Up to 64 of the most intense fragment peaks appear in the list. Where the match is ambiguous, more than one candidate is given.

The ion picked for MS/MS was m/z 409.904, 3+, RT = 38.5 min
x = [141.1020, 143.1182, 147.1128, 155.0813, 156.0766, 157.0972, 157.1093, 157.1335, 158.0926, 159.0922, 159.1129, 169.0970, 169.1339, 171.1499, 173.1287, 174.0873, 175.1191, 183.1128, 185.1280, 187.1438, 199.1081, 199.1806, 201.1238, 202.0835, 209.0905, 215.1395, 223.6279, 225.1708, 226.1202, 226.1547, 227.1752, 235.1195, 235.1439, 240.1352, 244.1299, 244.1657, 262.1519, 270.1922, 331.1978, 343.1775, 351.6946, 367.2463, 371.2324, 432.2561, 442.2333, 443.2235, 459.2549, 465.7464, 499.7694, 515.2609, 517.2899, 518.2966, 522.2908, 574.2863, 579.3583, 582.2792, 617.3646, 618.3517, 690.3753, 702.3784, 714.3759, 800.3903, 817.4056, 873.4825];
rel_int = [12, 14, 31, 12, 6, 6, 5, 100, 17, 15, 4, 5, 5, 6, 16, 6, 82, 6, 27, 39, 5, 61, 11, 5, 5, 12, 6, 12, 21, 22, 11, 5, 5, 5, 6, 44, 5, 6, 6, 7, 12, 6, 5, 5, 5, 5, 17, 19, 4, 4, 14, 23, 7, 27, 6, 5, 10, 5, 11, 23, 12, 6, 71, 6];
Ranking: {"ALLIDKDQSPK": "99%"}
Modifications: none; Molecular formula: C54H94N14O18; Bond coverage: 9 of 10; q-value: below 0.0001; Protein's organism: Equus caballus; Measured neutral mass: 1226.690 Da
Identified fragments: y1 at 147.1128; y3-H2O²⁺ at 157.0972; a2 at 157.1335; b2 at 185.1280; internal-LL-CO at 199.1806; y2-H2O at 226.1547; internal-LL at 227.1752; internal-DK at 244.1299; y2 at 244.1657; y3 at 331.1978; y6-NH3²⁺ at 343.1775; y6²⁺ at 351.6946; y4-NH3 at 442.2333; y4 at 459.2549; y8²⁺ at 465.7464; y9²⁺ at 522.2908; y5 at 574.2863; y6 at 702.3784; y7 at 817.4056

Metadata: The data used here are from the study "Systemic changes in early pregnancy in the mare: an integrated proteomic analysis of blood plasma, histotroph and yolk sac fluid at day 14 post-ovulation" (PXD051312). Sample species: Equus caballus. Protein digestion was performed with trypsin. Precursor fragmentation: HCD.